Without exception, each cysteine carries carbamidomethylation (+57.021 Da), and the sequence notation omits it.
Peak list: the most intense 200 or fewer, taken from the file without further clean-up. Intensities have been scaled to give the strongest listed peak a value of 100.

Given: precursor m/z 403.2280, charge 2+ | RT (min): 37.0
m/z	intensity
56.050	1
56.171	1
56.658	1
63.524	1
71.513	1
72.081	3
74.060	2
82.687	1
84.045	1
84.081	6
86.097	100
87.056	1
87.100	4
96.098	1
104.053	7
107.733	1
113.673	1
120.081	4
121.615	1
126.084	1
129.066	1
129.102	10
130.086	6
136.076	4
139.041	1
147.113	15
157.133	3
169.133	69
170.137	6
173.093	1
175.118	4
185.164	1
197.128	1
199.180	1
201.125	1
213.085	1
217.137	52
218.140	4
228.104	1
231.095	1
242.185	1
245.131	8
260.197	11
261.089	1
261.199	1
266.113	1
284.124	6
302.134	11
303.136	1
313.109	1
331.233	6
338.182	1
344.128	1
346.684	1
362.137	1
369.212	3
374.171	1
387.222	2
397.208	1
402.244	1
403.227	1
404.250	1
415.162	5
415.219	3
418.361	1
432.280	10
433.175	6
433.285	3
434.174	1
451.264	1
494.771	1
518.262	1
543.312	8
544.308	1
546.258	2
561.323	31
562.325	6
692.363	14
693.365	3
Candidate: LMETAIK
Match confidence: 99%
Alternative assignments: nothing close
PTMs: none | Elemental formula: C35H64N8O11S | Calculated monoisotopic mass: 804.4415 Da | Mass error: -0.1 ppm | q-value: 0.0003 | Neutral mass: 804.441 Da | Residues whose order the peaks leave open: none
Identified fragments:
* 74.060 = Imm-T
* 84.045 = Imm-E-H2O
* 84.081 = Imm-K-NH3
* 86.097 = Imm-L/I
* 87.100 = Imm-L/I isotope
* 104.053 = Imm-M
* 129.102 = y1-H2O
* 130.086 = y1-NH3
* 147.113 = y1
* 173.093 = internal-TA
* 213.085 = internal-ET-H2O
* 217.137 = a2
* 218.140 = a2 isotope
* 231.095 = internal-ET
* 242.185 = y2-H2O
* 245.131 = b2
* 260.197 = y2
* 261.089 = internal-ME
* 261.199 = y2 isotope
* 284.124 = internal-ETA-H2O
* 302.134 = internal-ETA
* 303.136 = internal-ETA isotope
* 331.233 = y3
* 344.128 = internal-MET-H2O
* 346.684 = y6²⁺
* 362.137 = internal-MET
* 374.171 = b3
* 403.227 = precursor²⁺
* 415.219 = internal-ETAI
* 432.280 = y4
* 433.175 = internal-META
* 433.285 = y4 isotope
* 434.174 = internal-META isotope
* 518.262 = a5
* 543.312 = y5-H2O
* 546.258 = b5
* 561.323 = y5
* 562.325 = y5 isotope
* 692.363 = y6
* 693.365 = y6 isotope

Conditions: The digest was prepared with trypsin.